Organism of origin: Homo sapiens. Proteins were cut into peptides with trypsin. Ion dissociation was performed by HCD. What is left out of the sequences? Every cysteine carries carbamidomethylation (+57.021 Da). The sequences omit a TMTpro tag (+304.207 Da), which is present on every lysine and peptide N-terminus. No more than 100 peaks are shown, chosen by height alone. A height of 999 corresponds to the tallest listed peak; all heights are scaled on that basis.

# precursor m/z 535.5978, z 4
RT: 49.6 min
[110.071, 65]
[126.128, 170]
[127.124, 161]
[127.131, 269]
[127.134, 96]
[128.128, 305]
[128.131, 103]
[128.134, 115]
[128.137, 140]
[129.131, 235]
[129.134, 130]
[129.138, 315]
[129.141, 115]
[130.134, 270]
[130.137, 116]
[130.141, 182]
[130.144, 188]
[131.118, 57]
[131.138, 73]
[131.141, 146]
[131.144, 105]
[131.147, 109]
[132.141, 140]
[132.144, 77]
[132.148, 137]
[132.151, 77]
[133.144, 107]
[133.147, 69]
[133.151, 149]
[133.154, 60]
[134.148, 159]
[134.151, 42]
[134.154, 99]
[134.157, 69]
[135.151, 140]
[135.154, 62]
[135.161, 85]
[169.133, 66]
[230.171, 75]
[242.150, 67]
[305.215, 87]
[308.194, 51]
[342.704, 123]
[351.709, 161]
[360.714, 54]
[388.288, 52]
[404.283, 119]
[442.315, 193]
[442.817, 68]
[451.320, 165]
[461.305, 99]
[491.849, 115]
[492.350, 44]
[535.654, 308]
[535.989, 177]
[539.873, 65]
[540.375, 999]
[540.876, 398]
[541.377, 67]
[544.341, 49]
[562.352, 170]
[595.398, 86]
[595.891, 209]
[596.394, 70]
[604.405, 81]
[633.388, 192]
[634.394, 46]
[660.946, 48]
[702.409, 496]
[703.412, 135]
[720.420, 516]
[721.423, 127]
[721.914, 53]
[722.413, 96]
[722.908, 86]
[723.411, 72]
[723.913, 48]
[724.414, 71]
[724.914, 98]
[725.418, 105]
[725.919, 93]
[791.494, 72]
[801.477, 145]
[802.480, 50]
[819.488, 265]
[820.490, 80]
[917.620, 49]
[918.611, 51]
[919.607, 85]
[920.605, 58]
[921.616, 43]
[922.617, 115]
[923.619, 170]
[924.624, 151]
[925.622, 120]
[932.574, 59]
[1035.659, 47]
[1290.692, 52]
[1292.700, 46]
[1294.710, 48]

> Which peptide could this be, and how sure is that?
VGTASVLQPVKK
P(correct): 99%

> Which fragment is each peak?
* 451.320 = y1
* 442.315 = y2(2+)
* 491.849 = y3(2+)
* 540.375 = y4(2+)
* 604.405 = y5(2+)
* 660.946 = y6(2+)
* 404.283 = b1
* 461.305 = b2
* 562.352 = b3
* 633.388 = b4
* 720.420 = b5
* 819.488 = b6
* 932.574 = b7
* 595.891 = y5-NH3(2+)
* 544.341 = b3-H2O
* 702.409 = b5-H2O
* 801.477 = b6-H2O
* 791.494 = a6
* 242.150 = internal-LQ
* 305.215 = intact tag
* 126.128 = reporter
* 127.124 = reporter
* 127.131 = reporter
* 127.134 = reporter
* 128.128 = reporter
* 128.131 = reporter
* 128.134 = reporter
* 128.137 = reporter
* 129.131 = reporter
* 129.134 = reporter
* 129.138 = reporter
* 129.141 = reporter
* 130.134 = reporter
* 130.137 = reporter
* 130.141 = reporter
* 130.144 = reporter
* 131.138 = reporter
* 131.141 = reporter
* 131.144 = reporter
* 131.147 = reporter
* 132.141 = reporter
* 132.144 = reporter
* 132.148 = reporter
* 132.151 = reporter
* 133.144 = reporter
* 133.147 = reporter
* 133.151 = reporter
* 133.154 = reporter
* 134.148 = reporter
* 134.151 = reporter
* 134.154 = reporter
* 134.157 = reporter
* 135.151 = reporter
* 135.154 = reporter
* 135.161 = reporter
* 442.817 = y2(2+) 13C
* 492.350 = y3(2+) 13C
* 540.876 = y4(2+) 13C
* 541.377 = y4(2+) 13C2
* 596.394 = y5-NH3(2+) 13C
* 634.394 = b4 13C
* 703.412 = b5-H2O 13C
* 721.423 = b5 13C
* 802.480 = b6-H2O 13C
* 820.490 = b6 13C

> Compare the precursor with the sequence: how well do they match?
The calculated m/z comes out at 535.5975, for an error of +0.6 ppm.

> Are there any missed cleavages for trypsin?
Missed sites: 1, after K11.

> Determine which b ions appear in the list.
b1, b2, b3, b4, b5, b6 and b7.

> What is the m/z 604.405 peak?
The signal at m/z 604.405 corresponds to y5(2+), namely the last 5 residues (QPVKK), charge 2+.